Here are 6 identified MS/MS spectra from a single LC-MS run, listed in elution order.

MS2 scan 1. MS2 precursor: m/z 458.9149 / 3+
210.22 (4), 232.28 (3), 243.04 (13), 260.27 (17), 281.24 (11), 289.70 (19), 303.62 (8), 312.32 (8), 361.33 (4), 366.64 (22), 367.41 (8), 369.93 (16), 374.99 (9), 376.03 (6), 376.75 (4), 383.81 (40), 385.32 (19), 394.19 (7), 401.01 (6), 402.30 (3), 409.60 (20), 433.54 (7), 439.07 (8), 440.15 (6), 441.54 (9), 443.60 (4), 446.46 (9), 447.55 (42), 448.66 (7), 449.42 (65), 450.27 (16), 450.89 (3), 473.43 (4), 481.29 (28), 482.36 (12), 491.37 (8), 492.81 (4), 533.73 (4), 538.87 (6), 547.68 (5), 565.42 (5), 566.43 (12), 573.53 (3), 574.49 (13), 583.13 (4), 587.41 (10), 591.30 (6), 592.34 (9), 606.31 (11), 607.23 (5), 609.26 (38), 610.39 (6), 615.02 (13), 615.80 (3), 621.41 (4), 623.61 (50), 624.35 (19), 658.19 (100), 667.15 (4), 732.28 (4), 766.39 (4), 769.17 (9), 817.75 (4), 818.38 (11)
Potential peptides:
- GAVHQLC(+57.02)QSLAGK(+6.02): confident
Backbone bonds with an ion: 7 of 12 | Source protein: Dihydropteridine reductase (Qdpr, Q8BVI4) | Location: 152-164
Assignments: 281.24 [y3+] | 303.62 [b6++] | 383.81 [b7++] | 385.32 [y7++] | 394.19 [y4+] | 441.54 [y8++] | 447.55 [b8++] | 481.29 [y5+] | 482.36 [y5+ 13C] | 491.37 [b9++] | 574.49 [y10++ or b11-H2O++] | 592.34 [y6-NH3+] | 606.31 [b6+] | 607.23 [b6+ 13C] | 609.26 [y6+] | 610.39 [y6+ 13C] | 615.02 [y11-H2O++] | 623.61 [y11++] | 766.39 [b7+]

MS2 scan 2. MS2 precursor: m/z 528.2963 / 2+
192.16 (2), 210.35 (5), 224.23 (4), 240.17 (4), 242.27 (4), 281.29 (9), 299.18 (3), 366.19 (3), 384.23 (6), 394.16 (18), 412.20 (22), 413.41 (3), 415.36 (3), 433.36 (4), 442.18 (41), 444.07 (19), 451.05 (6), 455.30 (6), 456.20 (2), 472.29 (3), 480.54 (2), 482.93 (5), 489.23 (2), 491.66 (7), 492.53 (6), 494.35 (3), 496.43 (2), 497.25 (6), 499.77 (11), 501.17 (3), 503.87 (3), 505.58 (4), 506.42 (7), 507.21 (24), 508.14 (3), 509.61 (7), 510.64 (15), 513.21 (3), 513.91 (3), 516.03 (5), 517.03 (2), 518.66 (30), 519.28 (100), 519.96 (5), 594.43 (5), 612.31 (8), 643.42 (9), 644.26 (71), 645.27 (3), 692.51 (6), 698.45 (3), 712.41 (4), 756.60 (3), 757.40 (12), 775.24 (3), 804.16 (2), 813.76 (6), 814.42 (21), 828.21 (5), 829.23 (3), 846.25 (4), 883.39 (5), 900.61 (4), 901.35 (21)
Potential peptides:
- GPSGLLSYAGK(+6.02): confident
Backbone bonds with an ion: 7 of 10 | Source protein: NADH-cytochrome b5 reductase 1 (Cyb5r1, Q9DB73) | Location: 148-158
Assignments: 192.16 [y2-H2O+] | 281.29 [y3+] | 299.18 [b4+] | 394.16 [b5-H2O+] | 412.20 [b5+] | 442.18 [y9-H2O++] | 444.07 [y4+] | 497.25 [a6+] | 499.77 [y10++] | 507.21 [b6-H2O+] | 508.14 [b6-H2O+ 13C] | 513.21 [y5-H2O+] | 519.28 [parent-H2O++] | 612.31 [b7+] | 644.26 [y6+] | 645.27 [y6+ 13C] | 757.40 [y7+] | 814.42 [y8+] | 883.39 [y9-H2O+] | 901.35 [y9+]

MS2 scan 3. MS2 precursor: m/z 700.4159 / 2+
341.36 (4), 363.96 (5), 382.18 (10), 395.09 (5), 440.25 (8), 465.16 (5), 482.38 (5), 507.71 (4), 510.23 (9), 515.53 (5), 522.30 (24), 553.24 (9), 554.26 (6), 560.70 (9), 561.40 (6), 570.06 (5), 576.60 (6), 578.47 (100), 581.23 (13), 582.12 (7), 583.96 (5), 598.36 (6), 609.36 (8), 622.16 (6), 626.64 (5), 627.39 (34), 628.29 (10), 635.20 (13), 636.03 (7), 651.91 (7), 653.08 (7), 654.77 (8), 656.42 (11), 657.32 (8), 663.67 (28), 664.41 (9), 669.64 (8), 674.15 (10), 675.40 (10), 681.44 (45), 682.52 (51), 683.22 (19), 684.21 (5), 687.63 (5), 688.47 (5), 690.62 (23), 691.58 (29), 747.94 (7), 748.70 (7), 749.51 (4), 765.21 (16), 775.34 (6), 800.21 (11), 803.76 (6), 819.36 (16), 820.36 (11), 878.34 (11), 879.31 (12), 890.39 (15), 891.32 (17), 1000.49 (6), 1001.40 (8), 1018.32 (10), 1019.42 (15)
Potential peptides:
- LMHQAALLGQALK(+6.02): confident
Backbone bonds with an ion: 7 of 12 | Source protein: Thioredoxin reductase 1, cytoplasmic (Txnrd1, Q9JMH6) | Location: 183-195
Assignments: 363.96 [b3-H2O+] | 382.18 [b3+] | 465.16 [y4+] | 510.23 [b4+] | 522.30 [y5+] | 553.24 [a5+] | 578.47 [y11++] | 581.23 [b5+] | 582.12 [b5+ 13C] | 635.20 [y6+] | 636.03 [y6+ 13C] | 691.58 [parent-H2O++] | 765.21 [b7+] | 819.36 [y8+] | 820.36 [y8+ 13C] | 878.34 [b8+] | 890.39 [y9+] | 1000.49 [y10-H2O+] | 1001.40 [y10-NH3+] | 1018.32 [y10+]

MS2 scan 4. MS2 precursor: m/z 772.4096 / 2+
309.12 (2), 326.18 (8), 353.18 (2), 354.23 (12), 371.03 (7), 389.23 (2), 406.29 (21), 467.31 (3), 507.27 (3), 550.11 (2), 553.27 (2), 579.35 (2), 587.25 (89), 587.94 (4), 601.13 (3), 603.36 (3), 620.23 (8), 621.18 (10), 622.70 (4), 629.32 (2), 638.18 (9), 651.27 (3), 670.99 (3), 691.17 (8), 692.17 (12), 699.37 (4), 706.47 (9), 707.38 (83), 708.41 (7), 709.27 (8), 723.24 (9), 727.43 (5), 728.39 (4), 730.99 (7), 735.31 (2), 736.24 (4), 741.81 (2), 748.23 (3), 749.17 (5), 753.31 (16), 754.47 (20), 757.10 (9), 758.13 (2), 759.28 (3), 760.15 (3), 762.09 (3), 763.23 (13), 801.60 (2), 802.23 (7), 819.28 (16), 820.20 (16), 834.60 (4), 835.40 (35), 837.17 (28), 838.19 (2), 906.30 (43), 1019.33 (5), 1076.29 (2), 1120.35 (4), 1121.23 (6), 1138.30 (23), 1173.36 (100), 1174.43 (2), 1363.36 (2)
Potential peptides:
- GANGAPGIAGAPGFPGAR(+6.02): confident
Backbone bonds with an ion: 10 of 17 | Source protein: Collagen alpha-1(I) chain (Col1a1, P11087) | Location: 387-404
Assignments: 309.12 [y3+] | 353.18 [b5-H2O+] | 354.23 [b5-NH3+] | 371.03 [b5+] | 389.23 [y4-NH3+] | 406.29 [y4+] | 507.27 [b7-H2O+] | 553.27 [y5+] | 587.25 [y13++] | 620.23 [b8-H2O+] | 621.18 [b8-NH3+] | 622.70 [y14++] | 638.18 [b8+] | 651.27 [y15++] | 691.17 [b9-H2O+] | 692.17 [b9-NH3+] | 707.38 [y7+] | 709.27 [b9+] | 748.23 [b10-H2O+] | 749.17 [b10-NH3+] | 763.23 [parent-H2O++] | 819.28 [b11-H2O+] | 820.20 [b11-NH3+] | 835.40 [y9+] | 837.17 [b11+] | 838.19 [b11+ 13C] | 906.30 [y10+] | 1019.33 [y11+] | 1120.35 [b14-H2O+] | 1138.30 [b14+] | 1173.36 [y13+] | 1174.43 [y13+ 13C]

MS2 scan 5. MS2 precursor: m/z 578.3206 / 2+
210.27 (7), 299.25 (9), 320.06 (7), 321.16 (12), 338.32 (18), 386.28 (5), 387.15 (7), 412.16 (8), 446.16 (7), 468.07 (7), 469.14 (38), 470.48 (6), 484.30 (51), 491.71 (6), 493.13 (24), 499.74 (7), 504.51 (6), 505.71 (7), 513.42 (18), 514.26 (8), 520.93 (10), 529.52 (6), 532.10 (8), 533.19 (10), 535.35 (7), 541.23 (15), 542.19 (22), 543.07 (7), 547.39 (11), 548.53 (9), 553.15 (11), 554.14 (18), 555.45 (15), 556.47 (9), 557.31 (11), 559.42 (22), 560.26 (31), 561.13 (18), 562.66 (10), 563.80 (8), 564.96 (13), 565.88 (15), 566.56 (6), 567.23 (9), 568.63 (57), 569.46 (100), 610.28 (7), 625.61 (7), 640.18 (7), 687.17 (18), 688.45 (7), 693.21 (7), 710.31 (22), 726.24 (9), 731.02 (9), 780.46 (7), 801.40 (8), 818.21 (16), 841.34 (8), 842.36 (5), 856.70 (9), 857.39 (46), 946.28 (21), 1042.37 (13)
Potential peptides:
- IGQFQLMQGK(+6.02): confident
Backbone bonds with an ion: 7 of 9 | Source protein: Isovaleryl-CoA dehydrogenase, mitochondrial (Ivd, Q9JHI5) | Location: 317-326
Assignments: 210.27 [y2+] | 299.25 [b3+] | 320.06 [y3-H2O+] | 338.32 [y3+] | 446.16 [b4+] | 469.14 [y4+] | 493.13 [y8++] | 569.46 [parent-H2O++] | 687.17 [b6+] | 693.21 [y6-NH3+] | 710.31 [y6+] | 801.40 [b7-NH3+] | 818.21 [b7+] | 857.39 [y7+] | 946.28 [b8+] | 1042.37 [y9+]

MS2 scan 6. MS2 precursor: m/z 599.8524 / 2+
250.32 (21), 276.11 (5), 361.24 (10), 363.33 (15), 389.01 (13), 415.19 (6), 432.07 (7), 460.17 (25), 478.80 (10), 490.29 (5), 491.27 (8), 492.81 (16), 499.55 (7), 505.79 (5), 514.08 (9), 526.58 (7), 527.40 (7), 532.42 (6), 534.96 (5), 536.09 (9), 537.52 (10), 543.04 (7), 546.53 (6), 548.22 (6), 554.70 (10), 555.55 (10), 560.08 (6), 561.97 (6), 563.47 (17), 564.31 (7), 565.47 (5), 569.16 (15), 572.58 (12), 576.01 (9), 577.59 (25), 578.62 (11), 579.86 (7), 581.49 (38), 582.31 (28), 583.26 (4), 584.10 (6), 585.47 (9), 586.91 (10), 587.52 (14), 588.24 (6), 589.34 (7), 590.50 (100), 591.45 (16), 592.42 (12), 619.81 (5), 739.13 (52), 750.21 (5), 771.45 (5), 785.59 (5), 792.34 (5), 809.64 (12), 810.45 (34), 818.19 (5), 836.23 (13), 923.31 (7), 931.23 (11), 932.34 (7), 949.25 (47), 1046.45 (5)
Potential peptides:
- AGFLAFTQLPK(+6.02): confident
Backbone bonds with an ion: 7 of 10 | Source protein: DnaJ heat shock protein family (Hsp40) member C13 (Dnajc13, D4AFX7) | Location: 440-450
Assignments: 250.32 [y2+] | 276.11 [b3+] | 361.24 [a4+ or y6-H2O++] | 363.33 [y3+] | 389.01 [b4+] | 460.17 [b5+] | 491.27 [y4+] | 589.34 [b6-H2O+] | 590.50 [parent-H2O++] | 739.13 [y6+] | 792.34 [y7-H2O+] | 810.45 [y7+] | 818.19 [b8-H2O+] | 836.23 [b8+] | 949.25 [b9+] | 1046.45 [b10+]

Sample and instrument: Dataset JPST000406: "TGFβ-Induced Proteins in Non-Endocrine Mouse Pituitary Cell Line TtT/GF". Biological source: Mus musculus. The proteins were cleaved with trypsin. Data acquired on LTQ Orbitrap. Expect fragment mass errors of up to 0.5 m/z.